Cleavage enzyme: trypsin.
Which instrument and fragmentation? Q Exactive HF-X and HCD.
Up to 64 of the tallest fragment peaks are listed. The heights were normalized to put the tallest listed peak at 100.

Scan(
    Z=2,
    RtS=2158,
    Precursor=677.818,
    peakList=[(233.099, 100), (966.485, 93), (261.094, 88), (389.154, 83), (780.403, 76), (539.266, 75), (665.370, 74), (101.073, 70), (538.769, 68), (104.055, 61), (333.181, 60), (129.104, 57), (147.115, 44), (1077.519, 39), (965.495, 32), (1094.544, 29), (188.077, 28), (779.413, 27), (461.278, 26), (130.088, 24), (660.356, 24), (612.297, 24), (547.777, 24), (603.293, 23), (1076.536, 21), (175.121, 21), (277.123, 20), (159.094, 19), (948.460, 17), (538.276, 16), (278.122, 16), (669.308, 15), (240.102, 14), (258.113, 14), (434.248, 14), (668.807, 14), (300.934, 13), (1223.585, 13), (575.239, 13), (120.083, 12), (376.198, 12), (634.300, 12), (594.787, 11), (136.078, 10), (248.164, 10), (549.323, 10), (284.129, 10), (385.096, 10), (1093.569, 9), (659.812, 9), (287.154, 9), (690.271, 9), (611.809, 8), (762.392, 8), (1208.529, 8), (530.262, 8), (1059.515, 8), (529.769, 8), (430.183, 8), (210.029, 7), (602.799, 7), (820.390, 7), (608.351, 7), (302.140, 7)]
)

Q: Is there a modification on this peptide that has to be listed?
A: Yes, namely deamidation on N5.

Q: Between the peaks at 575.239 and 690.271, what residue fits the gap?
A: Taking the difference yields 115.032, in agreement with asparagine (N) with deamidation, residue mass 115.027.

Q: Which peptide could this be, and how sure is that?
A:
1. MEQWN(deam)GFKGEK - confident, 99%

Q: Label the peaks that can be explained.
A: {"101.073": "Imm-Q", "104.055": "Imm-M", "120.083": "Imm-F", "129.104": "y1-H2O", "130.088": "y1-NH3", "147.115": "y1", "159.094": "Imm-W", "233.099": "a2", "240.102": "int. EQ-H2O", "258.113": "int. EQ", "261.094": "b2", "333.181": "y3", "389.154": "b3", "461.278": "y4", "538.769": "y9-H2O(2+)", "539.266": "y9-NH3(2+)", "547.777": "y9(2+)", "575.239": "b4", "603.293": "y10-H2O(2+)", "608.351": "y5", "612.297": "y10(2+)", "665.370": "y6", "668.807": "prec-H2O(2+)", "669.308": "prec-NH3(2+)", "690.271": "b5", "762.392": "y7-H2O", "780.403": "y7", "966.485": "y8", "1076.536": "y9-H2O", "1077.519": "y9-NH3", "1094.544": "y9", "1208.529": "b10", "1223.585": "y10"}